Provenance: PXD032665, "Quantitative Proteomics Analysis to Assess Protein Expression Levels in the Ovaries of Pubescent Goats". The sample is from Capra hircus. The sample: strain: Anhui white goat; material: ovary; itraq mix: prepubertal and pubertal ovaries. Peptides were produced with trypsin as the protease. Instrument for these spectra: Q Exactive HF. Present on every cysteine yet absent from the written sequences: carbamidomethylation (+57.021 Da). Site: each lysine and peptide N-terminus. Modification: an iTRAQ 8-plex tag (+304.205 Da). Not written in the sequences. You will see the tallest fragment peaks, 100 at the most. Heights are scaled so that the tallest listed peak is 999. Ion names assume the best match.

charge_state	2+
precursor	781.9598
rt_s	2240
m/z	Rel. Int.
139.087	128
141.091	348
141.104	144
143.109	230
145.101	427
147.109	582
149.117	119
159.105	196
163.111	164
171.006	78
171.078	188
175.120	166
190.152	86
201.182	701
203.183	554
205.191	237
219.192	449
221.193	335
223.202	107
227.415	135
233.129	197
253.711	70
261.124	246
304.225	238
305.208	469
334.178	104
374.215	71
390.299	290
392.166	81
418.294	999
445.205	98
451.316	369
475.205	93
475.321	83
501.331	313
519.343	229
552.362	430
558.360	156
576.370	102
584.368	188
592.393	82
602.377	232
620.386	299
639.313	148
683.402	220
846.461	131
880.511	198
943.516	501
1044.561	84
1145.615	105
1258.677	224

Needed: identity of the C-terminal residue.
K, lysine.

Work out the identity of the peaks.
451.32 = y1 | 552.36 = y2 | 683.40 = y3 | 846.46 = y4 | 943.52 = y5 | 1044.56 = y6 | 1145.62 = y7 | 418.29 = b1 | 519.34 = b2 | 620.39 = b3 | 880.51 = b5 | 501.33 = b2-H2O | 602.38 = b3-H2O | 390.30 = a1 | 592.39 = a3

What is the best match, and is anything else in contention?
ITTPYMTK
Reliability: very strong, 99%

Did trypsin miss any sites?
No missed sites.

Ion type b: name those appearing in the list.
b1, b2, b3 and b5.